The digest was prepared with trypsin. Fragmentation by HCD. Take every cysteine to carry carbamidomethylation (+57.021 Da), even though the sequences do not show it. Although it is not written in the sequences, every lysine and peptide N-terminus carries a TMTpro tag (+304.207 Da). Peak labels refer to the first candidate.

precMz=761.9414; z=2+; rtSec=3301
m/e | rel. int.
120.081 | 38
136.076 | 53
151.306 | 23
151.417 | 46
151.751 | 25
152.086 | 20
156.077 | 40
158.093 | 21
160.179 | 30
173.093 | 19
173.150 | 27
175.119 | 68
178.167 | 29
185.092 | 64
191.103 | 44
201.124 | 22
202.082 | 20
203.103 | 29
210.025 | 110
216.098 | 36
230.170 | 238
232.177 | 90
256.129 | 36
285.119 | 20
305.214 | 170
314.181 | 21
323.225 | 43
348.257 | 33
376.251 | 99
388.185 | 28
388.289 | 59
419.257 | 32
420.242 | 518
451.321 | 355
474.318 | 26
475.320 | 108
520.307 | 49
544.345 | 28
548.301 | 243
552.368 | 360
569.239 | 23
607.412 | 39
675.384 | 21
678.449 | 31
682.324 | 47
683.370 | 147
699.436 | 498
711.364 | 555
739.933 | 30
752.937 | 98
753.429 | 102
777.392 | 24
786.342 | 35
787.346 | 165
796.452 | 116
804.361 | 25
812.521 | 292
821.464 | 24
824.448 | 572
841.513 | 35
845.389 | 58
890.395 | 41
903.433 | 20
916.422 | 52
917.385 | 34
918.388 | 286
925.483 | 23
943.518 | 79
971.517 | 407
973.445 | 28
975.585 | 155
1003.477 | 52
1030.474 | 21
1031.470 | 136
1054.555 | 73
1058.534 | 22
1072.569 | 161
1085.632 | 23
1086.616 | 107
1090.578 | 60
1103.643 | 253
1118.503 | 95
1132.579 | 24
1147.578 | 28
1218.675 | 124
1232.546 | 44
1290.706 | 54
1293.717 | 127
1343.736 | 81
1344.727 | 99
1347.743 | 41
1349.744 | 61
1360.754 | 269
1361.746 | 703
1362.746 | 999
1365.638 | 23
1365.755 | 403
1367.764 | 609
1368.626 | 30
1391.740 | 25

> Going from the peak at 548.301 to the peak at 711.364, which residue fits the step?
Difference 163.063, in line with tyrosine (Y) (residue mass 163.063).

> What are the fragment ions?
120.081 is imm(F); 136.076 is imm(Y); 305.214 is intact tag; 420.242 is b1; 451.321 is y1; 520.307 is a2; 548.301 is b2; 552.368 is y2; 683.370 is a3; 699.436 is y3; 711.364 is b3; 752.937 is prec-H2O(2+); 753.429 is prec-NH3(2+); 796.452 is a4; 812.521 is y4; 824.448 is b4; 943.518 is a5; 971.517 is b5; 975.585 is y5; 1054.555 is b6-H2O; 1072.569 is b6; 1085.632 is y6-H2O; 1086.616 is y6-NH3; 1103.643 is y6

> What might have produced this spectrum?
DQYLFTK [0.99]

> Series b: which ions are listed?
b1, b2, b3, b4, b5 and b6.